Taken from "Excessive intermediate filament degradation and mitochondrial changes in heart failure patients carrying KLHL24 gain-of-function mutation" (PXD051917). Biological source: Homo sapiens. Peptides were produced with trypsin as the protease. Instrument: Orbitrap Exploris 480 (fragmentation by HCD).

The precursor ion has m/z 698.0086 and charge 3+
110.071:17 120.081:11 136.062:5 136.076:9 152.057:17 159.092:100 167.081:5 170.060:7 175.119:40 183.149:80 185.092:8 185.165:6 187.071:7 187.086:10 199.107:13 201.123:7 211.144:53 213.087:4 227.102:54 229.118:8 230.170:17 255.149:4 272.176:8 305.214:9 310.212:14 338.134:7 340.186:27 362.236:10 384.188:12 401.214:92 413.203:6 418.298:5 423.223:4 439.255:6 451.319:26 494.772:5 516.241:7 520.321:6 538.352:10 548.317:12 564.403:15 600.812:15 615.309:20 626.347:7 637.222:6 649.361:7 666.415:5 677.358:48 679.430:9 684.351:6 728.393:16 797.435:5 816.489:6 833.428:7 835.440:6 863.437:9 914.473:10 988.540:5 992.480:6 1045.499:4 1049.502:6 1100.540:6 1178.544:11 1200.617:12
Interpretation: (+304.21)-GWEWEGEWIVDPER
How sure: very strong
Other contenders: none in contention
Molecular formula: C91[13C]7H135N21[15N]2O28; Intensity explained: 52%; Protein: Myoferlin (MYOF, Q9NZM1); Location: 904-917; Neutral mass: 2091.004 Da
Peaks accounted for: 159.092 imm(W) | 175.119 y1 | 185.092 internal DP-28 | 187.071 internal EG | 199.107 internal PE-28 | 213.087 internal DP | 227.102 internal PE | 305.214 whole tag | 362.236 b1 | 384.188 y3-17 | 401.214 y3 | 516.241 y4 | 520.321 a2 | 548.317 b2 | 615.309 y5 | 649.361 a3 | 677.358 b3 | 728.393 y6 | 835.440 a4 | 863.437 b4 | 914.473 y7 | 992.480 b5 | 1049.502 b6 | 1100.540 y9 | 1178.544 b7